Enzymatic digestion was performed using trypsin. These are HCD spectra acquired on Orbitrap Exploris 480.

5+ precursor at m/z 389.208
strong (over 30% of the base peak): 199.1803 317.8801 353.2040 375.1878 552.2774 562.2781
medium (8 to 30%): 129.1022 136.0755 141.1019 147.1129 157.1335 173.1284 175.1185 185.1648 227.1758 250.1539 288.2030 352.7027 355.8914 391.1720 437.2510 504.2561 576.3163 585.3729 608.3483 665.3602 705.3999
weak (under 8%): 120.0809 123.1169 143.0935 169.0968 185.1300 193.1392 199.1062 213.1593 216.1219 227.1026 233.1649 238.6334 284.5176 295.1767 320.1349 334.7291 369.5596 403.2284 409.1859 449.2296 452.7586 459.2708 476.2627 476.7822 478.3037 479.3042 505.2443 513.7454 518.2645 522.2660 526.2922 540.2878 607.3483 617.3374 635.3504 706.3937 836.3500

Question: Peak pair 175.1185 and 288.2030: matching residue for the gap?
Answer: Here the gap is 113.0845, a match for leucine or isoleucine (L/I) with its residue mass of 113.0841.

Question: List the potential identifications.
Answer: EAHAIIAIPEDNKHDLR
Conf.: 99%

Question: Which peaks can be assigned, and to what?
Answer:
175.1185,y(1)
288.2030,y(2)
320.1349,b(3)-H2O
375.1878,y(9) 3+
391.1720,b(4)-H2O
403.2284,y(3)
409.1859,b(4)
449.2296,y(7) 2+
504.2561,b(5)-H2O
522.2660,b(5)
540.2878,y(4)
552.2774,b(15) 3+
562.2781,y(9) 2+
617.3374,b(6)-H2O
635.3504,b(6)
706.3937,b(7)